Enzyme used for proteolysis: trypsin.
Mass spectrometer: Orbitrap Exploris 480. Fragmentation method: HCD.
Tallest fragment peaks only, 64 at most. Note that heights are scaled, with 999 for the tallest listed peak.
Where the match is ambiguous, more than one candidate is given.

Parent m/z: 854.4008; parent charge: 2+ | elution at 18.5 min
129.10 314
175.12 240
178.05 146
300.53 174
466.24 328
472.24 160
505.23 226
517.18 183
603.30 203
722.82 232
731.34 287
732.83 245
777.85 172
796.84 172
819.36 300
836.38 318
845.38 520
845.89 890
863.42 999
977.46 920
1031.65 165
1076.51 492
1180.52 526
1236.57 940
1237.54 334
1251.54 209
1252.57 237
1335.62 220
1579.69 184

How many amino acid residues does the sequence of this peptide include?
13 residues.

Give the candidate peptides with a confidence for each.
KDEVC[Carbamidomethyl]VNPYHYQR
How sure: almost certain

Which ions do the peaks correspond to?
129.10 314 ?
175.12 240 y1
178.05 146 ?
300.53 174 ?
466.24 328 y3
472.24 160 b4
505.23 226 ?
517.18 183 ?
603.30 203 y4
722.82 232 ?
731.34 287 b6
732.83 245 y11++
777.85 172 ?
796.84 172 ?
819.36 300 ?
836.38 318 ?
845.38 520 b7
845.89 890 p-NH3++
863.42 999 y6
977.46 920 y7
1031.65 165 ?
1076.51 492 y8
1180.52 526 ?
1236.57 940 y9
1237.54 334 ?
1251.54 209 ?
1252.57 237 ?
1335.62 220 y10
1579.69 184 y12

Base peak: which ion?
The annotation at m/z 863.42 is y6, which stands for the last 6 residues (PYHYQR), charge 1+.

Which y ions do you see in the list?
y1, y3, y4, y6, y7, y8, y9, y10, y11 and y12.

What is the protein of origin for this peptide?
Mothers against decapentaplegic homolog 2 (Smad2, Q62432), residues 157 to 169 (other genes whose proteins hold it: 1).